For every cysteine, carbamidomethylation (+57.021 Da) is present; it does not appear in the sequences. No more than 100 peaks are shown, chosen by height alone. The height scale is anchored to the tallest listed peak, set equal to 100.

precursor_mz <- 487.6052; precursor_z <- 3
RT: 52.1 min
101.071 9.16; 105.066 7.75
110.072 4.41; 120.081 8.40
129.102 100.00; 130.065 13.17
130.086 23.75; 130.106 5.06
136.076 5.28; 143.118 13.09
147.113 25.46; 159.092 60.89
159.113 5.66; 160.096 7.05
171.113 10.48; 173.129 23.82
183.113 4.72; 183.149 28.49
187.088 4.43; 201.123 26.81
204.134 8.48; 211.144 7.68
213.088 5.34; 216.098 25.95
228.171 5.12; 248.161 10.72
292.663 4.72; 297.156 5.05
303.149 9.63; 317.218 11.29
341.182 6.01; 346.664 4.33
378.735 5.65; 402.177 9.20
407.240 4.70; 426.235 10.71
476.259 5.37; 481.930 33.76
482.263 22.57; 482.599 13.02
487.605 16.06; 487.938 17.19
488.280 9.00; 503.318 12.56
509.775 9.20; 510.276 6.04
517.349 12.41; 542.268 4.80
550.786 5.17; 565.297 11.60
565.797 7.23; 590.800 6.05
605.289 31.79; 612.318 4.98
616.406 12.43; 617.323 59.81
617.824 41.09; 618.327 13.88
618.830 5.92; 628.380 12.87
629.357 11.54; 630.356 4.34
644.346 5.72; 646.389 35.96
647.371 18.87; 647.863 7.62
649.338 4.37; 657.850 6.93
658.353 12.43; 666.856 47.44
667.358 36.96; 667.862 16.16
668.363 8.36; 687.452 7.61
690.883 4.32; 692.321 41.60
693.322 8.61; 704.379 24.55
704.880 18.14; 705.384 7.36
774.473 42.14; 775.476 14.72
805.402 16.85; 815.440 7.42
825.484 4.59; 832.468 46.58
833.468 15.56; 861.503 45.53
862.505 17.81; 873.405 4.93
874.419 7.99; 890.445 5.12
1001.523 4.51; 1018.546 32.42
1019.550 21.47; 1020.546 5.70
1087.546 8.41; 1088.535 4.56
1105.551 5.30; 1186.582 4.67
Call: KVSQWWERLTK (prob. 0.99)
Mods: none
Formula: C68H105N19O17
Calculated monoisotopic mass: 1459.7936 Da
Cleavages seen: 9 of 10
Source protein: Very-long-chain (3R)-3-hydroxyacyl-CoA dehydratase 3 (HACD3, Q9P035)
Position in protein: 85-95
Neutral mass: 1459.794 Da
Stretches of unproven order: S3-Q4
Ion assignments: {"101.071": "immonium Q", "129.102": "y1-H2O", "130.086": "y1-NH3", "130.106": "y1-H2O M+1", "147.113": "y1", "159.092": "immonium W", "160.096": "immonium W M+1", "211.144": "b2-NH3", "216.098": "int(SQ)", "228.171": "b2", "248.161": "y2", "402.177": "int(SQW)", "426.235": "b4-NH3", "481.930": "p-NH3^3", "482.263": "p-NH3^3 M+1", "482.599": "p-NH3^3 M+2", "487.605": "p^3", "487.938": "p^3 M+1", "509.775": "y7^2", "510.276": "y7^2 M+1", "517.349": "y4", "542.268": "b8-NH3^2", "550.786": "b8^2", "565.297": "y8-NH3^2", "565.797": "y8-NH3^2 M+1", "612.318": "b5-NH3", "617.323": "y9^2", "617.824": "y9^2 M+1", "618.327": "y9^2 M+2", "618.830": "y9^2 M+3", "628.380": "y5-H2O", "629.357": "y5-NH3", "630.356": "y5-NH3 M+1", "646.389": "y5", "649.338": "b10-NH3^2", "657.850": "b10^2", "666.856": "y10^2", "667.358": "y10^2 M+1", "667.862": "y10^2 M+2", "668.363": "y10^2 M+3", "815.440": "y6-NH3", "832.468": "y6", "833.468": "y6 M+1", "1001.523": "y7-NH3", "1018.546": "y7", "1019.550": "y7 M+1", "1020.546": "y7 M+2"}
Further peaks fit a co-eluting peptide: ISSALSVLGK [z=2] - b2 201.123, y2 204.134, y3 317.218, y5 503.318, y6 616.406, y8 774.473, y9 861.503

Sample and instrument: Sampled organism(s): Homo sapiens. The sample: strain: U2OS; treatment: untreated; time: 0 h; extract: His10-SUMO-2 conjugate purification (denaturing). Digestion protease: trypsin. Precursor fragmentation: HCD.